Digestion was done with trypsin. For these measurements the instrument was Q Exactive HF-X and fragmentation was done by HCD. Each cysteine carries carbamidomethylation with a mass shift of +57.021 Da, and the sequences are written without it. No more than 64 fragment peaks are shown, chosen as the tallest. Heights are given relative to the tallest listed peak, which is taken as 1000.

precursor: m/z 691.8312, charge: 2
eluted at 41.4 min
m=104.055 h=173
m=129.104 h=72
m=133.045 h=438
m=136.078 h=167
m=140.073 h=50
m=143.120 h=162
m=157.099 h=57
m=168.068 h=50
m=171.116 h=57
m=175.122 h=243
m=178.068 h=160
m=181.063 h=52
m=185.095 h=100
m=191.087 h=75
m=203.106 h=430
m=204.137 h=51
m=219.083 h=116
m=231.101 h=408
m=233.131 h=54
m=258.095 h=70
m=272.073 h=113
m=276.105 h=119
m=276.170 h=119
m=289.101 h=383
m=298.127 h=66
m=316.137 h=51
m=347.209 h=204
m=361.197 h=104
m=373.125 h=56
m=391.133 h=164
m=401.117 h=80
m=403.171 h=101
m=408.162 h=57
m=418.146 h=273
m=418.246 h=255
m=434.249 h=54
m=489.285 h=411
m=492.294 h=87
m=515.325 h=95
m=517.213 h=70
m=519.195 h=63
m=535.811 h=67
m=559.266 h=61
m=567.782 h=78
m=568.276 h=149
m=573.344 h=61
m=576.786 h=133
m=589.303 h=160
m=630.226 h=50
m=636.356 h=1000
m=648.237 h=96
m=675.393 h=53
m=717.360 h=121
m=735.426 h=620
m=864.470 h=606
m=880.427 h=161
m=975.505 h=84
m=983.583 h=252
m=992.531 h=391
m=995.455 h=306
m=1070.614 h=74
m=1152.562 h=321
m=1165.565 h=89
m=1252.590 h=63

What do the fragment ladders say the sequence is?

The neutral mass calculated from the precursor m/z 691.8312 and charge 2+ is 1381.648 Da.

For the y series, read from the C-terminus and start from water plus a proton (19.018):
y1 175.122: +156.104 = R
y2 276.170: +101.048 = T
y3 347.209: +71.039 = A
y4 418.246: +71.037 = A
y5 489.285: +71.039 = A
y6 636.356: +147.071 = F
y7 735.426: +99.070 = V
y8 864.470: +129.044 = E
y9 992.531: +128.061 = Q
y10 1152.562: +160.031 = C(+57.02)
Between the last y ion and the whole peptide (MH+): 230.09 = possibly E + T, or M + V (order not shown)

Starting from a proton (1.007), the b series reads from the N-terminus:
b2 231.101: +230.094 = possibly E + T, or M + V (order not shown)
b3 391.133: +160.032 = C(+57.02)
b4 519.195: +128.062 = Q
b5 648.237: +129.042 = E

So far the sequence reads {230.094}CQEVFAAATR, with masses in place of the unread parts.

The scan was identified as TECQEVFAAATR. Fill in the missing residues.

230.094 Da is TE, whose residues add up to 230.090.
Peptide mass: 1381.630 Da (calculated).

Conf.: very high
Peak identities:
636.36  y6+
735.43  y7+
864.47  y8+
133.05  C(cam) immonium
203.11  a2+
489.29  y5+
231.10  b2+
992.53  y9+
289.10  internal-CQ
1152.56  y10+
418.15  internal-ECQ
418.25  y4+
175.12  y1+
347.21  y3+
391.13  b3+
568.28  y10-NH3++
576.79  y10++
276.17  y2+
648.24  b5+
975.51  y9-NH3+
567.78  y10-H2O++
517.21  internal-CQEV
519.20  b4+
373.13  b3-H2O+
630.23  b5-H2O+